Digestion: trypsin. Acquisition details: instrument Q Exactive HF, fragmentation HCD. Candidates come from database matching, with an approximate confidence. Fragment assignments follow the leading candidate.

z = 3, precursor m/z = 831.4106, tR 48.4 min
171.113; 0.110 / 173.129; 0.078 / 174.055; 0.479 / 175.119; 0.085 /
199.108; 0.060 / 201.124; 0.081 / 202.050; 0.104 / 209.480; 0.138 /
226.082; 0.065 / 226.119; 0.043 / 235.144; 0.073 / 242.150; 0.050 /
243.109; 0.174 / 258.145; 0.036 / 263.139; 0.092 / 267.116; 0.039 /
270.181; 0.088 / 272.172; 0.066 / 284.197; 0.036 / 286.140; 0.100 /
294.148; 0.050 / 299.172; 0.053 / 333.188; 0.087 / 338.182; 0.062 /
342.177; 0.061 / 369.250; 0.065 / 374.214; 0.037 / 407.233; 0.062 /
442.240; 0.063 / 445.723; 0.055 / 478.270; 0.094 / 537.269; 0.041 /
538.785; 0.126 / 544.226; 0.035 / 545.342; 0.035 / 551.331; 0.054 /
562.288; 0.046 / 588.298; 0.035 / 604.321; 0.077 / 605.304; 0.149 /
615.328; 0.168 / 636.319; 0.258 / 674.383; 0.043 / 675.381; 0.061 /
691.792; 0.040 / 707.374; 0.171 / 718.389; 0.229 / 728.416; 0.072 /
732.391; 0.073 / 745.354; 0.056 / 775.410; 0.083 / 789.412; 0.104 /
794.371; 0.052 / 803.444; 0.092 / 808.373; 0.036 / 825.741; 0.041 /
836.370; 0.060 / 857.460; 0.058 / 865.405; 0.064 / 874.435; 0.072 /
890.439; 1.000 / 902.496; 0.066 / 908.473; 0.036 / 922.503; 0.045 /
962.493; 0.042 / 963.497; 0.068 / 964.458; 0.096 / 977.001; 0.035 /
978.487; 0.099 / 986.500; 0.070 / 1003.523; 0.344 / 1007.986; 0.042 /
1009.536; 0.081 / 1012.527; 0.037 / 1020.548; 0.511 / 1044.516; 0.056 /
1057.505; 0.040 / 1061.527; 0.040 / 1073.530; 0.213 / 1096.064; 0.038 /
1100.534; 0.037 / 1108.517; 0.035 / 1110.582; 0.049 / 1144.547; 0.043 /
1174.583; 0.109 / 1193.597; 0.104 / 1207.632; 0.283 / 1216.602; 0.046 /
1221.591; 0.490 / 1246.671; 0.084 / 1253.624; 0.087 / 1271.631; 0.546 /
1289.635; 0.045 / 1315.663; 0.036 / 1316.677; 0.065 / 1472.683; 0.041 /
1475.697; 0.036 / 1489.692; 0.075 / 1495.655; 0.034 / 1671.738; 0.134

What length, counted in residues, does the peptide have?
Length: 21 residues.

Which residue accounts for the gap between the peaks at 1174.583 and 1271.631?
The two peaks differ by 97.048; this matches proline (P), residue mass 97.053.

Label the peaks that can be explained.
294.148,y2 +M[Oxidation]K
407.233,y3 +L
478.270,y4 +A
615.328,y5 +H
728.416,y6 +I
857.460,y7 +E
986.500,y8 +E
1073.530,y9 +S
537.269,y9^2
1174.583,y10 +T
1271.631,y11 +P
636.319,y11^2
1489.692,y12 +W[Dioxidation]
745.354,y12^2
442.240,b4
605.304,b5 +Y
718.389,b6 +L
775.410,b7 +G
890.439,b8 +D
445.723,b8^2
1003.523,b9 +I
1221.591,b10 +W[Dioxidation]
1007.986,b17^2
551.331,y5-CH4SO
922.503,y8-CH4SO
1009.536,y9-CH4SO
1110.582,y10-CH4SO
1207.632,y11-CH4SO
1253.624,y11-H2O
604.321,y11-CH4SO^2
1472.683,y12-NH3
1193.597,a10
825.741,precursor-NH3^3
171.113,internal LG
199.108,internal PT
286.140,internal LGD
544.226,internal PTSEE

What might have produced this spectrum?
1) GRDIYLGDIW[Dioxidation]PTSEEIHALM[Oxidation]K - high

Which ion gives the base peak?
Ion b8 is the peak at m/z 890.439: the first 8 residues (GRDIYLGD), charge 1+.

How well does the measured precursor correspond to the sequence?
Calculation gives m/z 831.4091, hence an error of +1.9 ppm.